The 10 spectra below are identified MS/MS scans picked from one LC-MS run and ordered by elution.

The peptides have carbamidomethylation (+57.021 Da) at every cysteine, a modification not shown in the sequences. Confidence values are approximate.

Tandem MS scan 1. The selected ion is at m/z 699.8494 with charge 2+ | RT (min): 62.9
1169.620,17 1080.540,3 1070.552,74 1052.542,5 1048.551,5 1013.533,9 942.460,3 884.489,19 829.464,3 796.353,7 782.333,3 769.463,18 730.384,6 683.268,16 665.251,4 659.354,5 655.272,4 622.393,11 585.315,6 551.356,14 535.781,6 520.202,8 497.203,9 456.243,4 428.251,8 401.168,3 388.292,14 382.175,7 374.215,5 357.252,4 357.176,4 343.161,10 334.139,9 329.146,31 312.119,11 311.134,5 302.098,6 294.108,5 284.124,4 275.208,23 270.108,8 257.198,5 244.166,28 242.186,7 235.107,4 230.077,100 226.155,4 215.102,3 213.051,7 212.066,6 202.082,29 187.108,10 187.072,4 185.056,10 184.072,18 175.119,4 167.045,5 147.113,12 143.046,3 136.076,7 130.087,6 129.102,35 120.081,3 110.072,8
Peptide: NDVGEDFAYIKK [99%]
Peak labels: 147.113 = y1, 275.208 = y2, 388.292 = y3, 551.356 = y4, 622.393 = y5, 769.463 = y6, 884.489 = y7, 1013.533 = y8, 1070.552 = y9, 535.781 = y9(2+), 1169.620 = y10, 585.315 = y10(2+), 230.077 = b2, 329.146 = b3, 129.102 = y1-H2O, 130.087 = y1-NH3, 257.198 = y2-H2O, 1052.542 = y9-H2O, 212.066 = b2-H2O, 213.051 = b2-NH3, 311.134 = b3-H2O, 312.119 = b3-NH3, 497.203 = b5-H2O, 202.082 = a2, 187.072 = int(GE), 187.108 = int(DV-CO), 215.102 = int(DV), 235.107 = int(AY), 242.186 = int(IK), 302.098 = int(GED), 334.139 = int(DFA), 382.175 = int(FAY), 401.168 = int(DVGE), 120.081 = immonium F, 136.076 = immonium Y

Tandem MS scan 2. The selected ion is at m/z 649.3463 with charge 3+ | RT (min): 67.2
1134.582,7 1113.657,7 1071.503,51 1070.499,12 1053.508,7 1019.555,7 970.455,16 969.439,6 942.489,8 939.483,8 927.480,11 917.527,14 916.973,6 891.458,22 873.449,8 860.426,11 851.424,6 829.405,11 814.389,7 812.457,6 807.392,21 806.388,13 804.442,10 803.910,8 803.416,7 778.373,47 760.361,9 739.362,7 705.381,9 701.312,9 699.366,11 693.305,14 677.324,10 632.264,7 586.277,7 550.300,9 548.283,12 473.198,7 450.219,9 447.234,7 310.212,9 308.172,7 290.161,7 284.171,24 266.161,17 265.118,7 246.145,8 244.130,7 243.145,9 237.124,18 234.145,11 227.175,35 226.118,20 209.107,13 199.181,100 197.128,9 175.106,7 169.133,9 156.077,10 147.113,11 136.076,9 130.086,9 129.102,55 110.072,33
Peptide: ILNKDDIDKITETYHK [99%]
Peak labels: 147.113 = y1, 284.171 = y2, 447.234 = y3, 548.283 = y4, 677.324 = y5, 778.373 = y6, 891.458 = y7, 1019.555 = y8, 1134.582 = y9, 739.362 = y12(2+), 803.416 = y13(2+), 860.426 = y14(2+), 916.973 = y15(2+), 227.175 = b2, 699.366 = b6, 812.457 = b7, 927.480 = b8, 129.102 = y1-H2O, 130.086 = y1-NH3, 266.161 = y2-H2O, 760.361 = y6-H2O, 873.449 = y7-H2O, 851.424 = y14-H2O(2+), 199.181 = a2, 237.124 = int(TY-CO), 243.145 = int(NK), 244.130 = int(KD), 265.118 = int(TY), 473.198 = int(NKDD), 110.072 = immonium H, 136.076 = immonium Y
Probable co-eluting peptide: LITYLNETDSK (2+, m/z 648.84): 234.145 = y2, 450.219 = y4, 693.305 = y6, 806.388 = y7, 1070.499 = y9

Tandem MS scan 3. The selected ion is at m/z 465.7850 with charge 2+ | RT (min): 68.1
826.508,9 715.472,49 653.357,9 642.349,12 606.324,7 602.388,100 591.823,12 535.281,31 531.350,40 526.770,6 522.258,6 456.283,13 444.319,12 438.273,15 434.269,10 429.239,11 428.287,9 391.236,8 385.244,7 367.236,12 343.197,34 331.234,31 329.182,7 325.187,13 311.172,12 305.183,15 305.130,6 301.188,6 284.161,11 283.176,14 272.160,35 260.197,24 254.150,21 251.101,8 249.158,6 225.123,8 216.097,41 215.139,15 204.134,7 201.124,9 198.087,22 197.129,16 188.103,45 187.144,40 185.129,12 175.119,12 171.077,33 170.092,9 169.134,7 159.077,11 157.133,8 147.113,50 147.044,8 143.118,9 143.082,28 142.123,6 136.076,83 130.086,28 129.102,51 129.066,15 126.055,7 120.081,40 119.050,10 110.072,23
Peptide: NTLASIALK [90%]
Peak labels: 147.113 = y1, 260.197 = y2, 331.234 = y3, 444.319 = y4, 531.350 = y5, 602.388 = y6, 715.472 = y7, 216.097 = b2, 329.182 = b3, 129.102 = y1-H2O, 130.086 = y1-NH3, 198.087 = b2-H2O, 311.172 = b3-H2O, 653.357 = b7-H2O, 188.103 = a2, 301.188 = a3, 254.150 = int(LAS-H2O), 272.160 = int(LAS), 343.197 = int(ASIA), 385.244 = int(LASI)

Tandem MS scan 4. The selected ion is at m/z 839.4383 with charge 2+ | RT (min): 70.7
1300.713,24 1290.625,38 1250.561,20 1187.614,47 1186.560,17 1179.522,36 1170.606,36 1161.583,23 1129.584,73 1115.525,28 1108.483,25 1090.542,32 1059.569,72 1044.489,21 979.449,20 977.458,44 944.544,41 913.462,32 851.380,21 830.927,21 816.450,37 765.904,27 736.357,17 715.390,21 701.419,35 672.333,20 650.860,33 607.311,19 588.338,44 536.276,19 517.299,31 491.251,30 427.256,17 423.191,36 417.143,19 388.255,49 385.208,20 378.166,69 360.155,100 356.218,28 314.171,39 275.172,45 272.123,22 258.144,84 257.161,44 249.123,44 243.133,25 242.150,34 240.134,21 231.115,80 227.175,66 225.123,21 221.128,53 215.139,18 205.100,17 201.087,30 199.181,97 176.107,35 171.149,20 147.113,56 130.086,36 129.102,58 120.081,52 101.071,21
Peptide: FTELQDKDIAELQK [99%]
Peak labels: 147.113 = y1, 275.172 = y2, 388.255 = y3, 517.299 = y4, 588.338 = y5, 701.419 = y6, 816.450 = y7, 944.544 = y8, 1059.569 = y9, 1300.713 = y11, 650.860 = y11(2+), 765.904 = y13(2+), 249.123 = b2, 378.166 = b3, 491.251 = b4, 977.458 = b8, 1090.542 = b9, 1161.583 = b10, 1290.625 = b11, 129.102 = y1-H2O, 130.086 = y1-NH3, 257.161 = y2-H2O, 258.144 = y2-NH3, 1170.606 = y10-NH3, 231.115 = b2-H2O, 360.155 = b3-H2O, 221.128 = a2, 830.927 = precursor-NH3(2+), 201.087 = int(AE), 215.139 = int(EL-CO), 225.123 = int(EL-H2O), 242.150 = int(LQ), 243.133 = int(EL), 314.171 = int(IAE), 101.071 = immonium Q, 120.081 = immonium F
Probable co-eluting peptide: LLEAAAEQDEALM[+15.9949]EK (2+, m/z 838.91): 227.175 = b2, 356.218 = b3, 423.191 = y3, 427.256 = b4, 536.276 = y4, 607.311 = y5, 736.357 = y6, 851.380 = y7, 1108.483 = y9, 1179.522 = y10, 1250.561 = y11

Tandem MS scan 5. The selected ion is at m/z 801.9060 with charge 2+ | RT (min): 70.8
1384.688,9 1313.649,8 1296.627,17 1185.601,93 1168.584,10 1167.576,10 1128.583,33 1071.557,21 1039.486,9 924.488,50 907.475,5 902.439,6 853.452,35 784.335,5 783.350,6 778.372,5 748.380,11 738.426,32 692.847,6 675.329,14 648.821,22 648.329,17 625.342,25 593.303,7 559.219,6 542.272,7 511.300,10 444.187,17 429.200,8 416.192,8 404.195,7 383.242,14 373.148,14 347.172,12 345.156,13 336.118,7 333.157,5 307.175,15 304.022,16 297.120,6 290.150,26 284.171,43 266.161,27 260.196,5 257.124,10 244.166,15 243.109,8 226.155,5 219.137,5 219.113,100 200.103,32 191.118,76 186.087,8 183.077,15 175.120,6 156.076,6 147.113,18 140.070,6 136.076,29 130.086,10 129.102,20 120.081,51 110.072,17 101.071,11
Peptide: AFAQGGFADLNQVHK [99%]
Peak labels: 147.113 = y1, 284.171 = y2, 383.242 = y3, 511.300 = y4, 625.342 = y5, 738.426 = y6, 853.452 = y7, 924.488 = y8, 1071.557 = y9, 1128.583 = y10, 1185.601 = y11, 593.303 = y11(2+), 1313.649 = y12, 1384.688 = y13, 692.847 = y13(2+), 219.113 = b2, 290.150 = b3, 129.102 = y1-H2O, 130.086 = y1-NH3, 266.161 = y2-H2O, 1168.584 = y11-NH3, 1296.627 = y12-NH3, 648.329 = y12-H2O(2+), 648.821 = y12-NH3(2+), 191.118 = a2, 186.087 = int(QG), 200.103 = int(AQ), 243.109 = int(NQ), 257.124 = int(AQG), 333.157 = int(GGFA), 347.172 = int(FAQ), 404.195 = int(FAQG), 101.071 = immonium Q, 110.072 = immonium H, 120.081 = immonium F

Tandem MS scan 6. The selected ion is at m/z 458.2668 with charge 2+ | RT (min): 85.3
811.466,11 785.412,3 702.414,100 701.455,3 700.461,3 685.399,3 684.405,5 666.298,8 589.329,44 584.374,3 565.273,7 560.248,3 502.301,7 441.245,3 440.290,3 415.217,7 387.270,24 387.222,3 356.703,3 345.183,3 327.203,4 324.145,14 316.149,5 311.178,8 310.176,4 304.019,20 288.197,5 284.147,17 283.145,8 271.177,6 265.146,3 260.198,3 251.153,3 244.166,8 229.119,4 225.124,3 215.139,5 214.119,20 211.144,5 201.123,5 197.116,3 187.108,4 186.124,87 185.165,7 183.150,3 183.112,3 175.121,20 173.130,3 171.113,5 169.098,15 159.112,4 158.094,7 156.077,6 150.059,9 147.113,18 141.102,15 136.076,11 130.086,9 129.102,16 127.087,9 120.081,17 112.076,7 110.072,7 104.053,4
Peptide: NVLSDVLR [99%]
Peak labels: 175.121 = y1, 387.270 = y3, 502.301 = y4, 589.329 = y5, 702.414 = y6, 214.119 = b2, 327.203 = b3, 158.094 = y1-NH3, 271.177 = y2-NH3, 684.405 = y6-H2O, 685.399 = y6-NH3, 310.176 = b3-NH3, 186.124 = a2, 173.130 = int(LS-CO), 183.112 = int(LS-H2O), 201.123 = int(LS), 316.149 = int(LSD), 415.217 = int(VLSD)

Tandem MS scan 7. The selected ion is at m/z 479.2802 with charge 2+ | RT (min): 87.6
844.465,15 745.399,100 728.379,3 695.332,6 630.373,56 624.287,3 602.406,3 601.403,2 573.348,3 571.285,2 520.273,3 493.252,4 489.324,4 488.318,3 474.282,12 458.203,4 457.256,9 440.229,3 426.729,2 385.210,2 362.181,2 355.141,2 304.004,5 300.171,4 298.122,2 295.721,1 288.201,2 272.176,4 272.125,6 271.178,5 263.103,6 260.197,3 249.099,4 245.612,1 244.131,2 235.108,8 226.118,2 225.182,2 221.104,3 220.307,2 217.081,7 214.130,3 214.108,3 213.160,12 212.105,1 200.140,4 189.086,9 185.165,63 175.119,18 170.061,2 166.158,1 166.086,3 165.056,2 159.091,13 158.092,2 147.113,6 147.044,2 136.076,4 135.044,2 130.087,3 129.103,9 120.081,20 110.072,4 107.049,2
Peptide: LVDGVWLR [99%]
Peak labels: 175.119 = y1, 288.201 = y2, 474.282 = y3, 573.348 = y4, 630.373 = y5, 745.399 = y6, 844.465 = y7, 213.160 = b2, 385.210 = b4, 158.092 = y1-NH3, 271.178 = y2-NH3, 457.256 = y3-NH3, 728.379 = y6-NH3, 185.165 = a2, 272.125 = int(VDG), 272.176 = int(WL-CO), 300.171 = int(WL), 458.203 = int(DGVW), 159.091 = immonium W

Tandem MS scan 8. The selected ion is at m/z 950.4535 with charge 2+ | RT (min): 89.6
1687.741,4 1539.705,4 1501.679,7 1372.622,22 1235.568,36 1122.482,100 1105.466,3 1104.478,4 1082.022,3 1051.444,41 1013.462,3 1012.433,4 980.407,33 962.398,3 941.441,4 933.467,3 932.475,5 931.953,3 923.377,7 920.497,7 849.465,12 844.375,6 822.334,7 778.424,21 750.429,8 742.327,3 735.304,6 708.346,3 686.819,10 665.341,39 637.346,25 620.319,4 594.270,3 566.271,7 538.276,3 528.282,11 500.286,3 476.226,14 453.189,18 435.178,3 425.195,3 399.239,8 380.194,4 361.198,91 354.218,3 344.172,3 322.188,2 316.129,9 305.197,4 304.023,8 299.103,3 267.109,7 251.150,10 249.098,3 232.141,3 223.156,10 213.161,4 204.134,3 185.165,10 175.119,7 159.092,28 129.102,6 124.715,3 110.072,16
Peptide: VIWEHIAAGTSGSDDWR [99%]
Peak labels: 175.119 = y1, 361.198 = y2, 476.226 = y3, 735.304 = y6, 822.334 = y7, 923.377 = y8, 980.407 = y9, 1051.444 = y10, 1122.482 = y11, 1235.568 = y12, 1372.622 = y13, 686.819 = y13(2+), 1501.679 = y14, 1687.741 = y15, 844.375 = y15(2+), 213.161 = b2, 399.239 = b3, 528.282 = b4, 665.341 = b5, 778.424 = b6, 849.465 = b7, 920.497 = b8, 1539.705 = b15, 344.172 = y2-NH3, 453.189 = y8-H2O(2+), 962.398 = y9-H2O, 1104.478 = y11-H2O, 1105.466 = y11-NH3, 742.327 = y14-H2O(2+), 185.165 = a2, 500.286 = a4, 637.346 = a5, 750.429 = a6, 941.441 = precursor-H2O(2+), 223.156 = int(HI-CO), 249.098 = int(EH-H2O), 251.150 = int(HI), 267.109 = int(EH), 316.129 = int(WE), 322.188 = int(HIA), 380.194 = int(EHI), 566.271 = int(IWEH), 110.072 = immonium H, 159.092 = immonium W

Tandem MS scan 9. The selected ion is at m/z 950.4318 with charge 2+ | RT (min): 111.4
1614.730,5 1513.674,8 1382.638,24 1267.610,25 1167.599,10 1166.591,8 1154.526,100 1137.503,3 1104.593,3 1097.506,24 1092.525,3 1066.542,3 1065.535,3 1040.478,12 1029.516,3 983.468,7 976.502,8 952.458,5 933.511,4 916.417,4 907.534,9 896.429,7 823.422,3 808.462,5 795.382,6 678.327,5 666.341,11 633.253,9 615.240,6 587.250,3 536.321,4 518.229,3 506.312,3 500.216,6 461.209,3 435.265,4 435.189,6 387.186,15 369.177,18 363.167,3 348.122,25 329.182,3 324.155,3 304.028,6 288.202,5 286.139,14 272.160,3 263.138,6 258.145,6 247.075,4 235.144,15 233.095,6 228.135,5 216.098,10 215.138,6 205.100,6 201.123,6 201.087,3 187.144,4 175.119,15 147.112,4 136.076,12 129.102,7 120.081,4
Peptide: DGITMDIGGGSTECAFIR [99%]
Peak labels: 175.119 = y1, 288.202 = y2, 435.265 = y3, 506.312 = y4, 666.341 = y5, 795.382 = y6, 896.429 = y7, 983.468 = y8, 1040.478 = y9, 1097.506 = y10, 1154.526 = y11, 1267.610 = y12, 1382.638 = y13, 1513.674 = y14, 1614.730 = y15, 286.139 = b3, 387.186 = b4, 518.229 = b5, 633.253 = b6, 1137.503 = y11-NH3, 369.177 = b4-H2O, 500.216 = b5-H2O, 615.240 = b6-H2O, 258.145 = a3, 187.144 = int(IT-CO), 205.100 = int(TM-CO), 215.138 = int(IT), 228.135 = int(IGG), 233.095 = int(TM), 247.075 = int(MD), 272.160 = int(GIT), 348.122 = int(TMD), 461.209 = int(ITMD), 120.081 = immonium F

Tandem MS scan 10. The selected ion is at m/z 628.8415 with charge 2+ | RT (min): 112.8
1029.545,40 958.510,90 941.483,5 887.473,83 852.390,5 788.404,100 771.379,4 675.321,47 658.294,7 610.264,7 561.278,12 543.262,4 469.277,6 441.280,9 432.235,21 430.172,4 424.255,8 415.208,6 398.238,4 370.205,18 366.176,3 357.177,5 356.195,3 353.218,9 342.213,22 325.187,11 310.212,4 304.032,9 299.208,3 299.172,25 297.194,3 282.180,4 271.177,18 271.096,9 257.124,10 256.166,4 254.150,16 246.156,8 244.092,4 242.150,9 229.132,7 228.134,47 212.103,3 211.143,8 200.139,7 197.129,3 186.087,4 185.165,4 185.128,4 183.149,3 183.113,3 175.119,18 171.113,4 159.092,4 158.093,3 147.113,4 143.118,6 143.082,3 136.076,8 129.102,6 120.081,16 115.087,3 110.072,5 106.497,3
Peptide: GGLAAVLNEWAR [99%]
Peak labels: 175.119 = y1, 246.156 = y2, 432.235 = y3, 561.278 = y4, 675.321 = y5, 788.404 = y6, 887.473 = y7, 958.510 = y8, 1029.545 = y9, 228.134 = b3, 299.172 = b4, 370.205 = b5, 469.277 = b6, 158.093 = y1-NH3, 229.132 = y2-NH3, 415.208 = y3-NH3, 543.262 = y4-H2O, 658.294 = y5-NH3, 771.379 = y6-NH3, 941.483 = y8-NH3, 200.139 = a3, 271.177 = a4, 342.213 = a5, 441.280 = a6, 115.087 = int(AA-CO), 143.082 = int(AA), 143.118 = int(GL-CO), 171.113 = int(GL), 185.128 = int(LA), 242.150 = int(GLA), 244.092 = int(NE), 256.166 = int(LAA), 357.177 = int(LNE), 398.238 = int(AVLN), 430.172 = int(NEW), 159.092 = immonium W

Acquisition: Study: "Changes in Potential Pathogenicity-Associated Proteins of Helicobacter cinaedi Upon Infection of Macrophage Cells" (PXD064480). The origin of the sample is Helicobacter cinaedi CCUG 18818 = ATCC BAA-847. Experimental condition: strain: ATCC BAA-847. Proteins were cut into peptides with trypsin. Spectra were acquired on Q Exactive HF.